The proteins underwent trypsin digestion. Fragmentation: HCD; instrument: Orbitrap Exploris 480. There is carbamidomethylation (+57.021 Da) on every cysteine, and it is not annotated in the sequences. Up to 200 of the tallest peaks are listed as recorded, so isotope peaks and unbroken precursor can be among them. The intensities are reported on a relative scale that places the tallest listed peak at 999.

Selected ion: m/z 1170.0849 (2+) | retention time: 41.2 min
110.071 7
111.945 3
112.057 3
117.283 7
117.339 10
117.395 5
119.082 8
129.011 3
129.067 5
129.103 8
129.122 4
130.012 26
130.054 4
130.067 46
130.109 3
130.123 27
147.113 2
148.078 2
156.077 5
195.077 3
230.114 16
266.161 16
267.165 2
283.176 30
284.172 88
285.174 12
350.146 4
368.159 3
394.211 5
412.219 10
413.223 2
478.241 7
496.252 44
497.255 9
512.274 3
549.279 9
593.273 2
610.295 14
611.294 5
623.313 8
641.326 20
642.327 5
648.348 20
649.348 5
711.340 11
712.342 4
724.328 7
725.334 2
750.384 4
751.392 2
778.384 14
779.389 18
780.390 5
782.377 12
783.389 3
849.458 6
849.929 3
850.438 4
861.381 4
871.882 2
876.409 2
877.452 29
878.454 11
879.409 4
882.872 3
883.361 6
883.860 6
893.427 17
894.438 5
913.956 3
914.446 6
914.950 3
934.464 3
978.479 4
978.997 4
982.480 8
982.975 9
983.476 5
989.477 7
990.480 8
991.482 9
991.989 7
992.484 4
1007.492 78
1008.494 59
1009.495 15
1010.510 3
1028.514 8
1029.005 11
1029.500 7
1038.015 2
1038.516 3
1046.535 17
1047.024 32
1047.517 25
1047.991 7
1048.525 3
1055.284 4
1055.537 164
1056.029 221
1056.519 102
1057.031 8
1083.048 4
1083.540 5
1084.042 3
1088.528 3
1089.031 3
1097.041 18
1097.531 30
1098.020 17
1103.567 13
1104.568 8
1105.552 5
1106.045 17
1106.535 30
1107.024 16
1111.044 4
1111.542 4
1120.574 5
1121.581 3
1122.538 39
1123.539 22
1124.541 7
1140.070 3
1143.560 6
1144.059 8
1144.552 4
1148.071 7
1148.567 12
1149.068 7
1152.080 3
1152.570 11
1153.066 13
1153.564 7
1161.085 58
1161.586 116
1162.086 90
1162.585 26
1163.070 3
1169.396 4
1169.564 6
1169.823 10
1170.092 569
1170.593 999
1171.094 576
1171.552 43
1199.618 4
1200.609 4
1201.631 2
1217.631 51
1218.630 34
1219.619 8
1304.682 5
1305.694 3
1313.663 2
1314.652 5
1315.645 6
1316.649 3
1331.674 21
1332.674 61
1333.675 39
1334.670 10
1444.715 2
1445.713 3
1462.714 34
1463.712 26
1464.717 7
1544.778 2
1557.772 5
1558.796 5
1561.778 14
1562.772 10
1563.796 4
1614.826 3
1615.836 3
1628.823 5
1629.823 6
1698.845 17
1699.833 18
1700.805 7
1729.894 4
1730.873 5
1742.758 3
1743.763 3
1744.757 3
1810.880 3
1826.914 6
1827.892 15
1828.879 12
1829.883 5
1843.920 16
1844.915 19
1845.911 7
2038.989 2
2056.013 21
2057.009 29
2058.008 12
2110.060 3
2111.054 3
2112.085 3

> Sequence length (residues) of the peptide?
Its length is 21 residues.

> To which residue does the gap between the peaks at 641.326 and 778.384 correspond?
For a gap of 137.058, the match is histidine (H), with residue mass 137.059.

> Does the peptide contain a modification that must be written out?
No modification to report.

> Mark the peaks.
147.113 is y(1) +K | 284.172 is y(2) +H | 496.252 is y(4) +PD | 610.295 is y(5) +N | 711.340 is y(6) +T | 782.377 is y(7) +A | 1007.492 is y(9) +PQ | 1120.574 is y(10) +L | 1217.631 is y(11) +P | 1331.674 is y(12) +N | 1462.714 is y(13) +M | 1561.778 is y(14) +V | 1698.845 is y(15) +H | 849.929 is y(15)^2+ | 1827.892 is y(16) +E | 914.446 is y(16)^2+ | 978.479 is y(17)^2+ +K | 2110.060 is y(19) +PG | 1055.537 is y(19)^2+ | 230.114 is b(2) +TQ | 641.326 is b(6) | 778.384 is b(7) +H | 877.452 is b(8) +V | 1122.538 is b(10) +MN | 1332.674 is b(12) +PL | 1557.772 is b(14) +PQ | 779.389 is b(14)^2+ | 1628.823 is b(15) +A | 1729.894 is b(16) +T | 1843.920 is b(17) +N | 2056.013 is b(19) +PD | 1028.514 is b(19)^2+ | 1097.041 is b(20)^2+ +H | 129.103 is y(1)-H2O | 266.161 is y(2)-H2O | 478.241 is y(4)-H2O | 593.273 is y(5)-NH3 | 989.477 is y(9)-H2O | 1199.618 is y(11)-H2O | 1200.609 is y(11)-NH3 | 1313.663 is y(12)-H2O | 1444.715 is y(13)-H2O | 1544.778 is y(14)-NH3 | 1810.880 is y(16)-NH3 | 1046.535 is y(19)-H2O^2+ | 1047.024 is y(19)-NH3^2+ | 1111.044 is y(20)-NH3^2+ | 623.313 is b(6)-H2O | 990.480 is b(9)-H2O | 991.482 is b(9)-NH3 | 1314.652 is b(12)-H2O | 1315.645 is b(12)-NH3 | 1826.914 is b(17)-NH3 | 913.956 is b(17)-NH3^2+ | 2038.989 is b(19)-NH3 | 1088.528 is b(20)-NH3^2+ | 849.458 is a(8) | 1304.682 is a(12) | 1161.085 is prec-H2O^2+ | 1161.586 is prec-NH3^2+ | 283.176 is int(PGK) | 350.146 is int(PDH) | 412.219 is int(PGKE) | 549.279 is int(PGKEH) | 648.348 is int(PGKEHV) | 110.071 is imm(H) | 267.165 is y(2)-H2O isotope | 285.174 is y(2) isotope | 413.223 is int(PGKE) isotope | 497.255 is y(4) isotope | 611.294 is y(5) isotope | 642.327 is b(6) isotope | 649.348 is int(PGKEHV) isotope | 712.342 is y(6) isotope | 878.454 is b(8) isotope | 914.950 is y(16)^2+ isotope | 992.484 is b(9)-NH3 isotope | 1008.494 is y(9) isotope | 1009.495 is y(9) 2nd isotope | 1047.517 is y(19)-NH3^2+ isotope | 1056.029 is y(19)^2+ isotope | 1089.031 is b(20)-NH3^2+ isotope | 1111.542 is y(20)-NH3^2+ isotope | 1121.581 is y(10) isotope | 1123.539 is b(10) isotope | 1124.541 is b(10) 2nd isotope | 1162.086 is prec-NH3^2+ isotope | 1162.585 is prec-NH3^2+ 2nd isotope | 1218.630 is y(11) isotope | 1305.694 is a(12) isotope | 1316.649 is b(12)-NH3 isotope | 1333.675 is b(12) isotope | 1334.670 is b(12) 2nd isotope | 1445.713 is y(13)-H2O isotope | 1463.712 is y(13) isotope | 1464.717 is y(13) 2nd isotope | 1562.772 is y(14) isotope | 1629.823 is b(15) isotope | 1844.915 is b(17) isotope | 1845.911 is b(17) 2nd isotope | 2057.009 is b(19) isotope | 2058.008 is b(19) 2nd isotope | 2111.054 is y(19) isotope

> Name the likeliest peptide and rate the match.
TQPGKEHVMNPLPQATNPDHK, probability 99%

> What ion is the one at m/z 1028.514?
At m/z 1028.514 the ion is b(19)^2+, which denotes the first 19 residues (TQPGKEHVMNPLPQATNPD), charge 2+.

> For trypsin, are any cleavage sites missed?
Yes, 1; the enzyme did not cut after K5.